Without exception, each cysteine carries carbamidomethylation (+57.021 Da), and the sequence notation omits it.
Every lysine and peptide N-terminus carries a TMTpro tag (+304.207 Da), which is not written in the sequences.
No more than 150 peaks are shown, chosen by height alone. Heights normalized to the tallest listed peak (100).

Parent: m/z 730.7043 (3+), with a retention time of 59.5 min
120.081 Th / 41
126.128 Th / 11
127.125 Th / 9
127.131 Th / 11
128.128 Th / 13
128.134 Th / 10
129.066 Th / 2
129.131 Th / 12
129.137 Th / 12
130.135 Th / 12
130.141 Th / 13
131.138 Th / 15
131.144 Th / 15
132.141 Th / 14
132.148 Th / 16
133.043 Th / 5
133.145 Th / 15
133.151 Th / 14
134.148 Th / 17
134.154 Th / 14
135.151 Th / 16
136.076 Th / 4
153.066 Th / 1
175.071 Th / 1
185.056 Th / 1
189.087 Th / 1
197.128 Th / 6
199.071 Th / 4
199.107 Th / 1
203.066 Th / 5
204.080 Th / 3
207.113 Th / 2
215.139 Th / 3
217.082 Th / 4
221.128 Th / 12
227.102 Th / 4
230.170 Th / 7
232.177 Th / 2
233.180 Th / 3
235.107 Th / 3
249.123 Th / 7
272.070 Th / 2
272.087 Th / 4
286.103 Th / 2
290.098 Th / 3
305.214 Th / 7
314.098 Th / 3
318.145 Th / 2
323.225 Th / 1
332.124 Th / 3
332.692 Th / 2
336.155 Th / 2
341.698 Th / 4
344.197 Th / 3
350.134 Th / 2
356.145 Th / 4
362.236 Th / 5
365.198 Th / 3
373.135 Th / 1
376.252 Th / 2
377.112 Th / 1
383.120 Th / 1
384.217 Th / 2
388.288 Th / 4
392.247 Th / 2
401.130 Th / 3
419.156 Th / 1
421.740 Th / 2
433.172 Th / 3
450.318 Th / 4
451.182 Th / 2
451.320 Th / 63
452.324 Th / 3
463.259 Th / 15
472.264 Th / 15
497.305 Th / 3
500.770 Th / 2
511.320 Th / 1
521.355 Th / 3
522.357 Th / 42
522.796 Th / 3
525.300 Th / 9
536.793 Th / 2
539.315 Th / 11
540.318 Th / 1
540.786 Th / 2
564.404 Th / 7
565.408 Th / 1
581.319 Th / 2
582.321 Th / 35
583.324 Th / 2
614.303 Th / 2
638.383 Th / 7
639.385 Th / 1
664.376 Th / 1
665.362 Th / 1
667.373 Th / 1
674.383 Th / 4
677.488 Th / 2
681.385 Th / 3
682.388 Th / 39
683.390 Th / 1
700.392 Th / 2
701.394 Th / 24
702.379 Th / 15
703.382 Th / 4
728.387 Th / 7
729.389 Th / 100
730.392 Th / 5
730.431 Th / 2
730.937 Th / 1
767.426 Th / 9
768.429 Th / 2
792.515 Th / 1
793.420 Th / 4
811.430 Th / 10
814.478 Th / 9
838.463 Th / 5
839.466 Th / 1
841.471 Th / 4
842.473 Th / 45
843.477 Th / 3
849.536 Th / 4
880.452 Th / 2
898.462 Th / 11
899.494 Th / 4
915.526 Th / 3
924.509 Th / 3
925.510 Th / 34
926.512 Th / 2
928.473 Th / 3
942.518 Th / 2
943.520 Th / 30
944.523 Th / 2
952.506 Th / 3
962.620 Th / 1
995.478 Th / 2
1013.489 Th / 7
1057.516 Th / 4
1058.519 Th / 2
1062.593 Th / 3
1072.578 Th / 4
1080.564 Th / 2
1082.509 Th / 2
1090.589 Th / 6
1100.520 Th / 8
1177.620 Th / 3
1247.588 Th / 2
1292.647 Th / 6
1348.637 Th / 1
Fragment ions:
y1 +K 451.320
y2 +A 522.357
y3 +C 682.388
y3^2+ 341.698
y4 +E 811.430
y5 +S 898.462
y6 +D 1013.489
y7 +S 1100.520
y8 +F 1247.588
y9 +T 1348.637
b1 +G 362.236
b2 +Y 525.300
b3 +G 582.321
b5 +FI 842.473
b6 +T 943.520
b7 +F 1090.589
b8 +S 1177.620
b9 +D 1292.647
y3-H2O 664.376
y3-NH3 665.362
y4-H2O 793.420
y5-H2O 880.452
y6-H2O 995.478
y7-H2O 1082.509
b6-H2O 925.510
b7-H2O 1072.578
a2 497.305
a5 814.478
a6 915.526
a7 1062.593
int(SD-CO) 175.071
int(SD-H2O) 185.056
int(SE-CO) 189.087
int(IT-H2O) 197.128
int(SE-H2O) 199.071
int(SD) 203.066
int(FS-CO) 207.113
int(IT) 215.139
int(SE) 217.082
int(TF-CO) 221.128
int(FS) 235.107
int(TF) 249.123
int(SDS-H2O) 272.087
int(SDS) 290.098
int(TFS-H2O) 318.145
int(FSD-H2O) 332.124
int(TFS) 336.155
int(FSD) 350.134
int(SEC) 377.112
int(TFSD) 451.182
Imm-F 120.081
Imm-C(cam) 133.043
Imm-Y 136.076
intact tag 305.214
reporter 126.128
reporter 127.125
reporter 127.131
reporter 128.128
reporter 128.134
reporter 129.131
reporter 129.137
reporter 130.135
reporter 130.141
reporter 131.138
reporter 131.144
reporter 132.141
reporter 132.148
reporter 133.145
reporter 133.151
reporter 134.148
reporter 134.154
reporter 135.151
y1 13C 452.324
b3 13C 583.324
y3 13C 683.390
b5 13C 843.477
b6-H2O 13C 926.512
b6 13C 944.523
Plausible peptides: {"GYGFITFSDSECAK": 0.99}
Modified residues: only the fixed ones; Theoretical neutral mass: 2189.0960 Da; Precursor mass error: -2.2 ppm; Matched intensity: 68%; Protein match: RNA-binding protein 39 (RBM39, Q14498); Location: 292-305; Measured neutral mass: 2189.091 Da; Order not fixed by the main ion series: F4-I5

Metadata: Sample from Homo sapiens. Sample details: strain: SK-N-BE(2)C; material: cells; medium: DMEM with 10% fetal bovine serum; mixed conditions: Regorafenib vs DMSO vehicle, DHODH shRNA knockdown vs LacZ control; fraction: fraction 7. Proteins were digested with trypsin. The instrument in this experiment was Orbitrap Fusion Lumos; ions were fragmented by HCD.